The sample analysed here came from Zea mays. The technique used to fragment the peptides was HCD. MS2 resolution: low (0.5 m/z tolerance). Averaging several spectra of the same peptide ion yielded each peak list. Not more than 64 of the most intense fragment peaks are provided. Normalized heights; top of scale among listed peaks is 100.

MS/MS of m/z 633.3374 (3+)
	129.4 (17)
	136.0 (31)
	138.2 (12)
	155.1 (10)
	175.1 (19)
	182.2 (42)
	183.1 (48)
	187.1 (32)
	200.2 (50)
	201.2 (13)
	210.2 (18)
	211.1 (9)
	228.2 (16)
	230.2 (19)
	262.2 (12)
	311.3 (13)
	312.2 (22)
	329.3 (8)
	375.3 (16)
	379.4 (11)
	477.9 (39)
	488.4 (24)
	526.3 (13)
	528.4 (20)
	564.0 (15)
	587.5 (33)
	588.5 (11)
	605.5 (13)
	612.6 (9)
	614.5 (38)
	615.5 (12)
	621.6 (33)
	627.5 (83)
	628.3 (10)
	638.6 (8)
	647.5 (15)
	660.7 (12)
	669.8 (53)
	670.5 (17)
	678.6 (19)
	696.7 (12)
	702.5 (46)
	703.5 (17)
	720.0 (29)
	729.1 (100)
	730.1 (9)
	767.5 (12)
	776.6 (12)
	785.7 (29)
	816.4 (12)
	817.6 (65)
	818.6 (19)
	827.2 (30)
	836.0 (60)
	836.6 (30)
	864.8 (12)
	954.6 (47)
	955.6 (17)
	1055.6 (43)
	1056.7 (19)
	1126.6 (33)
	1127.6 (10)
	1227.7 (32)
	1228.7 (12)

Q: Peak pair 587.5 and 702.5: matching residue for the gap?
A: The step is 115.0; aspartate (D) has residue mass 115.0 and matches it.

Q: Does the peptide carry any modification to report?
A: No, none to report.

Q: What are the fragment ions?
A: y1 at 175.1, y2 at 262.2, y3 at 375.3, y4 at 488.4, y5 at 587.5, y6 at 702.5, y7 at 817.6, y8 at 954.6, y8++ at 477.9, y9 at 1055.6, y9++ at 528.4, y10 at 1126.6, y10++ at 564.0, y11 at 1227.7, y11++ at 614.5, y12++ at 678.6, y13++ at 729.1, y14++ at 785.7, y15++ at 836.0, b2 at 228.2, b3 at 329.3, y11-H2O++ at 605.5, y13-H2O++ at 720.0, y14-H2O++ at 776.6, b2-H2O at 210.2, b3-H2O at 311.3, b3-NH3 at 312.2, b5-NH3 at 526.3, b12-H2O++ at 647.5, a2 at 200.2, parent-H2O+++ at 627.5, y5 isotope at 588.5, y6 isotope at 703.5, y7 isotope at 818.6, y8 isotope at 955.6, y9 isotope at 1056.7, y10 isotope at 1127.6, y11 isotope at 1228.7

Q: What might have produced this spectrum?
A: QVTLTQTATHDDVLLSR
Estimated confidence: firm

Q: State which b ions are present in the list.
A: b2 and b3.

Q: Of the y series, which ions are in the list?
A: y1, y2, y3, y4, y5, y6, y7, y8, y9, y10, y11, y12, y13, y14 and y15.